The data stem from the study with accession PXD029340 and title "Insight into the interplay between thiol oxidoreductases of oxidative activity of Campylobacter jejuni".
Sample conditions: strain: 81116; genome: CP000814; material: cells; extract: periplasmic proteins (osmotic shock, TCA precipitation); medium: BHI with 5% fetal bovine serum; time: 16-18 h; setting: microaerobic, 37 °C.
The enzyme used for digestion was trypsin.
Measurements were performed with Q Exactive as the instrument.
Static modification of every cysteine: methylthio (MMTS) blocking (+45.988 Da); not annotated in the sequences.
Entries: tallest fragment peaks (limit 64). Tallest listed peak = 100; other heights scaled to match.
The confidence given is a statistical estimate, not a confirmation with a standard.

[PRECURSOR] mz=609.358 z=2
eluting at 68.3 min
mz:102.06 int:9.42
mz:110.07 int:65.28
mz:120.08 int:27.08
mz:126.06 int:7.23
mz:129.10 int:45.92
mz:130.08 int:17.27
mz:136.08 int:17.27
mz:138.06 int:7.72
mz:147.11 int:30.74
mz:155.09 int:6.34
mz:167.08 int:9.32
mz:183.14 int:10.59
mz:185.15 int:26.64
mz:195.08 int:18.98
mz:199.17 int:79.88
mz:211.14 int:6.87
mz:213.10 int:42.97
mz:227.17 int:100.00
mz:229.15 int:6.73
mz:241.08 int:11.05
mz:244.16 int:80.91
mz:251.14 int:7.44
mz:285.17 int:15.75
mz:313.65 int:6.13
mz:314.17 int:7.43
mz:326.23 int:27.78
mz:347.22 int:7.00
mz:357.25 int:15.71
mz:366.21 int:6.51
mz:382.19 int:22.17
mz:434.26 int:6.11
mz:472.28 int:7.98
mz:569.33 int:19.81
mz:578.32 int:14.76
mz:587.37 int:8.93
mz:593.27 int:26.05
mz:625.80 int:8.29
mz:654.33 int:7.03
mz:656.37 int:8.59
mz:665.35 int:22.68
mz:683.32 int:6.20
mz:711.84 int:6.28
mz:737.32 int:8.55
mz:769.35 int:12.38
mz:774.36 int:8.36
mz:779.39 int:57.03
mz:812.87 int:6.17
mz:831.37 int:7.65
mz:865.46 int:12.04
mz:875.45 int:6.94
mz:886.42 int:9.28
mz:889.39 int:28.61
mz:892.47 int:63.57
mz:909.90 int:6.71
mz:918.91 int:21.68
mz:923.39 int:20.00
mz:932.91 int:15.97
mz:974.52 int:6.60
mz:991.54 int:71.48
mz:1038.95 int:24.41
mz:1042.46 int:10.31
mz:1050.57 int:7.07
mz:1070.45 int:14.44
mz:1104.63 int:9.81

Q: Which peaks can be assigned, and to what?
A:
m/z 147.11: y(1)
m/z 434.26: y(4)
m/z 578.32: y(6)
m/z 665.35: y(7)
m/z 779.39: y(8)
m/z 892.47: y(9)
m/z 991.54: y(10)
m/z 1104.63: y(11)
m/z 227.17: b(2)
m/z 875.45: y(9)-NH3
m/z 974.52: y(10)-NH3

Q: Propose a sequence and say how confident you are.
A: ILVLNSGSSSIK [0.99]

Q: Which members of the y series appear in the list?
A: y1, y4, y6, y7, y8, y9, y10 and y11.

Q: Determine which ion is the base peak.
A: It is b(2) at m/z 227.17: the first 2 residues (IL), charge 1+.

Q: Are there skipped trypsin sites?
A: No, none.

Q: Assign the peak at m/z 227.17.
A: Assignment for m/z 227.17: b(2), i.e. the first 2 residues (IL), charge 1+.